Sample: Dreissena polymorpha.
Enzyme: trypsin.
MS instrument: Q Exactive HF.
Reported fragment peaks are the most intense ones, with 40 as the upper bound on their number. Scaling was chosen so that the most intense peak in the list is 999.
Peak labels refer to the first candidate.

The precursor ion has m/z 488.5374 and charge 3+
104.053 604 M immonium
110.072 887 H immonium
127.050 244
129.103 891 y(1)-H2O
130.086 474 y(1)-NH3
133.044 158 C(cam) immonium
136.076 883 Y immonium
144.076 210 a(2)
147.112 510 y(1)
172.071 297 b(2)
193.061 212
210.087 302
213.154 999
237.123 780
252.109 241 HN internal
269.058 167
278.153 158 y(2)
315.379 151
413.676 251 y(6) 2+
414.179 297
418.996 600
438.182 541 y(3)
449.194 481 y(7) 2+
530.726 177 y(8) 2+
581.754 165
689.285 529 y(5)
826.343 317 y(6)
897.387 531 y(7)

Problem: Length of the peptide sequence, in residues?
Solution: 12 residues.

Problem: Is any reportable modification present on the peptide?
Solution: Yes. Mods: carbamidomethylation on C10.

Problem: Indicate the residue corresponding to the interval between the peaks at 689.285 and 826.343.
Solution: The step is 137.058; histidine (H) has residue mass 137.059 and matches it.

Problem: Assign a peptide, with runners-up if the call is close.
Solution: NGMTYAHNHC[+57.0215]MK
Probability: 99%

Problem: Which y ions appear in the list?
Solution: y1, y2, y3, y5, y6, y7 and y8.

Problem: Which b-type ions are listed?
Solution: b2.

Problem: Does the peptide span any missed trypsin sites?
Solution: None present.

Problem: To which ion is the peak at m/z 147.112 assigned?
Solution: The ion y(1) gives the peak at m/z 147.112; it corresponds to the last residue (K), charge 1+.